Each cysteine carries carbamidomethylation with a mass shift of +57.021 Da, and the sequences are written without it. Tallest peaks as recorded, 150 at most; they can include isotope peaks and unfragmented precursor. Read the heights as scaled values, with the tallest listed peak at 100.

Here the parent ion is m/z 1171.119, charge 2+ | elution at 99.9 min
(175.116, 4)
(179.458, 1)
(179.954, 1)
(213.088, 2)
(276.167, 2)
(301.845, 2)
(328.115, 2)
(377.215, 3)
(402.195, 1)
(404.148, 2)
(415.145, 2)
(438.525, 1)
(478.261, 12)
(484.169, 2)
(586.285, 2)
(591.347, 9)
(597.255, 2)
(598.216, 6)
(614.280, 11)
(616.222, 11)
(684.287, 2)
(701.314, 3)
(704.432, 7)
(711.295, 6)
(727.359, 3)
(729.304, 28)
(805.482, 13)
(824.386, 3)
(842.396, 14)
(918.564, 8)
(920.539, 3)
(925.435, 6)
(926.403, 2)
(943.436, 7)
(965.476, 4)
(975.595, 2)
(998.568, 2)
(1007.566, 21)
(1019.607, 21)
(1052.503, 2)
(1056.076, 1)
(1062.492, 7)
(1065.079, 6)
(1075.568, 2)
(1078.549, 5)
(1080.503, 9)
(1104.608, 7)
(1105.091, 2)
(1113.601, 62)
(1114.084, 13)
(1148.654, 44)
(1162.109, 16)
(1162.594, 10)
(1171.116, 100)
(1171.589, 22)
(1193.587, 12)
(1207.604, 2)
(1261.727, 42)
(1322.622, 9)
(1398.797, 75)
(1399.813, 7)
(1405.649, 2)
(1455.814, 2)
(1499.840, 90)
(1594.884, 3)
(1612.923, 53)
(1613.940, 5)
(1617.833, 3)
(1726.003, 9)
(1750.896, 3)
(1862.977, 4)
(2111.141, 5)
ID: DPDSSNILTHLETLTLLTTTR, near certain
Mods: none
Monoisotopic mass: 2340.2173 Da
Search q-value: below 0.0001
From protein: Protein HGH1 homolog (SMACR_00897, A0A8S8ZRK9)
Observed mass: 2340.223 Da
Residues whose order the peaks leave open: none
Labelled peaks:
  1171.116 precursor++
  1499.840 y13
  1398.797 y12
  1113.601 y20++
  1612.923 y14
  1148.654 y10
  1261.727 y11
  729.304 b7
  1007.566 y18++
  1019.607 y9
  1162.109 precursor-H2O++
  842.396 b8
  805.482 y7
  1193.587 b11
  478.261 y4
  616.222 b6
  614.280 int. PDSSNI
  1162.594 precursor-NH3++
  1080.503 b10
  591.347 y5
  1322.622 b12
  1726.003 y15
  918.564 y8
  1104.608 y20-H2O++
  704.432 y6
  1062.492 b10-H2O
  943.436 b9
  1065.079 y19++
  598.216 b6-H2O
  925.435 b9-H2O
  711.295 b7-H2O
  2111.141 y19-H2O
  175.116 y1
  701.314 a7
  1750.896 b16
  377.215 y3
  824.386 b8-H2O
  920.539 y16++
  998.568 y18-H2O++
  484.169 b5-H2O
  926.403 b9-NH3
  213.088 b2
  1105.091 y20-NH3++
  1405.649 b13-H2O
  1052.503 a10
  328.115 b3
  1075.568 b20-NH3++
  276.167 y2
  415.145 b4
  1056.076 y19-H2O++

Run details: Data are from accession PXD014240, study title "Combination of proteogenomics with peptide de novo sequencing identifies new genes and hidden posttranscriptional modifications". Origin (species): Sordaria macrospora. Experimental condition: strain: R19027 (wild type); genotype: wild type; genome: PRJNA391581; material: mycelium; time: 7 days; medium: BMM liquid medium; method: trypsin digestion, pH 8. The proteins were cleaved with trypsin.